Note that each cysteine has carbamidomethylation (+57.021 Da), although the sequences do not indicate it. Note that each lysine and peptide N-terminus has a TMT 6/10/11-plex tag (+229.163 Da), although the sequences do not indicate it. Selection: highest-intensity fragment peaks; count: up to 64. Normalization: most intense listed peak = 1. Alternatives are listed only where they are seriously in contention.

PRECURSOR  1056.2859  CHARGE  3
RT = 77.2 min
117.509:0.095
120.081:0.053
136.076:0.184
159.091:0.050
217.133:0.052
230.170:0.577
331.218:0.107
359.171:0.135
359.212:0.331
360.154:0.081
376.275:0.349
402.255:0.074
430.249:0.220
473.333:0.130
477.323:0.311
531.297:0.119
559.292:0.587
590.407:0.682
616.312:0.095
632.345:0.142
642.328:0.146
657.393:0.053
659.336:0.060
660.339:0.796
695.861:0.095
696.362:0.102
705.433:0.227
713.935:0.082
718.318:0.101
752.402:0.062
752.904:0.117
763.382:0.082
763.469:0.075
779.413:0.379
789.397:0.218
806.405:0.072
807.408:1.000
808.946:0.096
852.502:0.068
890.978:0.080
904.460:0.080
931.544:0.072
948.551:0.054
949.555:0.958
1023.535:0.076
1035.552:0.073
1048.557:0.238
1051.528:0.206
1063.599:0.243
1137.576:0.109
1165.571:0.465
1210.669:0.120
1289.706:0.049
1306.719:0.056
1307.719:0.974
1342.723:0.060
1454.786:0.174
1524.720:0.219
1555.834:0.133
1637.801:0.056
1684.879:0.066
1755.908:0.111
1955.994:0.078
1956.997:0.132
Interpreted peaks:
1342.723 → y(14)
359.212 → b(1)
657.393 → b(9)++
713.935 → b(10)++
763.469 → b(11)++
331.218 → a(1)
230.170 → intact tag
Peptide candidates:
* ETLSAKPGAIVLSVGGGGLLCGVVQGLR	60%

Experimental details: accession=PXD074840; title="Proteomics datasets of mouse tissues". Source organism: Mus musculus. Sample conditions: strain: C57BL/6N; sex: male and female mixed in TMT set. Proteolytic enzyme: trypsin. MS/MS on Orbitrap Exploris 240, fragmentation by HCD.